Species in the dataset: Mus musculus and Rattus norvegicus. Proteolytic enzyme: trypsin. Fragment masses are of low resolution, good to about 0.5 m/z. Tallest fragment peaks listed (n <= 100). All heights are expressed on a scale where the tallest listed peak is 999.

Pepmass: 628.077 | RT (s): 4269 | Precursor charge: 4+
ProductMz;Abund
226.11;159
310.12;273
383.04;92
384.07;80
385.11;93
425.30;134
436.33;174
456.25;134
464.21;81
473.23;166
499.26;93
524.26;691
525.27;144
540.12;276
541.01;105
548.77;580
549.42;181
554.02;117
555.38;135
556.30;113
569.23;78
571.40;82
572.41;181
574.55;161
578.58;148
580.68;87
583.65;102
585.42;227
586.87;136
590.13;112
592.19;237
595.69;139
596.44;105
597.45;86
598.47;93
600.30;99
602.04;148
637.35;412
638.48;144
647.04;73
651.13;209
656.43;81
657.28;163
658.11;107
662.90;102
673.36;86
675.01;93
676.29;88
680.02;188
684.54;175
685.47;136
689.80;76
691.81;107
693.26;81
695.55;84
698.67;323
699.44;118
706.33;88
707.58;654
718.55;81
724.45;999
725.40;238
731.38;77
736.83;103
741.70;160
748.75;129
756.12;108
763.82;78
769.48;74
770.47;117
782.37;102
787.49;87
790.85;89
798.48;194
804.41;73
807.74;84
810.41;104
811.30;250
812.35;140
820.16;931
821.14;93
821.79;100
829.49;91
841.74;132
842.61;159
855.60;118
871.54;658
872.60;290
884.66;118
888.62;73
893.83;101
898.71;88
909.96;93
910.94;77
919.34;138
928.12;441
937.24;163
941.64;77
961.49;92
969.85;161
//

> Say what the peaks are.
{"y2": 310.12, "y3": 425.30, "b5": 473.23, "y4": 524.26, "y4 13C": 525.27, "y9++": 548.77, "b6": 572.41, "y5": 637.35, "y5 13C": 638.48, "y17+++": 647.04, "b13++": 651.13, "b7": 673.36, "b14-H2O++": 698.67, "b14++": 707.58, "y6": 724.45, "y6 13C": 725.40, "b15++": 756.12, "b16++": 820.16, "b9": 829.49, "y7": 871.54, "y7 13C": 872.60, "y16++": 919.34, "b18-H2O++": 928.12, "b18++": 937.24, "y17++": 969.85}

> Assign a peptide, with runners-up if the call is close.
GDDNAVTGVTKIELPQFSIVDYK (confidence 0.99)

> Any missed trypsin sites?
The chain stayed uncut after K11, which makes 1.

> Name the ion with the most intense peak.
Peak at m/z 724.45, assigned y6: the last 6 residues (SIVDYK), charge 1+.